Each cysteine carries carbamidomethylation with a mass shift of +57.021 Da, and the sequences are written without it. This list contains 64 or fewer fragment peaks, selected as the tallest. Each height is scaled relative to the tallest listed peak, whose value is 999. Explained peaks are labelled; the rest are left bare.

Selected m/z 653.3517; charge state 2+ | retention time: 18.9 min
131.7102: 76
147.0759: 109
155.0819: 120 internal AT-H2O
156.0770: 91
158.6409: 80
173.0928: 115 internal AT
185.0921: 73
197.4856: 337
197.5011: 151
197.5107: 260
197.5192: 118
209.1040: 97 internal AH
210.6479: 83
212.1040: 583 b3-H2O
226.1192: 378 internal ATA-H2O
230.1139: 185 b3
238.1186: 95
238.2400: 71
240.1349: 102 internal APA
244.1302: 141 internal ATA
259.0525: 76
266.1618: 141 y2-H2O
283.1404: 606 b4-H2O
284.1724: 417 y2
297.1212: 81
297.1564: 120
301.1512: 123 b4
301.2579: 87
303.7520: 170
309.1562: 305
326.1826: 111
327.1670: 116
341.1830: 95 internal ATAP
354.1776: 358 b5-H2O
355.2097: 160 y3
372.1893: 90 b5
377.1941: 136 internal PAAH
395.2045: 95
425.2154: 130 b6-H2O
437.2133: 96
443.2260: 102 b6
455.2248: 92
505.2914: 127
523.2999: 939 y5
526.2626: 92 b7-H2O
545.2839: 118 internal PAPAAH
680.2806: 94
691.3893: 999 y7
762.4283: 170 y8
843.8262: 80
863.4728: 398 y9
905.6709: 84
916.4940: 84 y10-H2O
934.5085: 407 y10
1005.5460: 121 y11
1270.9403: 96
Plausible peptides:
* GATAAATAPAPAAHK: firm, 99%
PTMs: none
Calculated monoisotopic mass: 1304.6837 Da
Error: +3.9 ppm
Bond coverage: 9 of 14
From protein: H1.10 linker histone (H1-10, A0A9L0RBP9)
Protein positions: 328-342
Protein's organism: Equus caballus
Measured neutral mass: 1304.689 Da
Residues whose order the peaks leave open: G1-T3, P9-A10, P11-A12, H14-K15

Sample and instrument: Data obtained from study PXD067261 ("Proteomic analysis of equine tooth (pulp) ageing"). The sample was obtained from Equus caballus. Conditions of this sample: material: dental pulp of cheek tooth; extract: guanidine hydrochloride extract. Digestion enzyme: trypsin. The instrument was Q Exactive HF.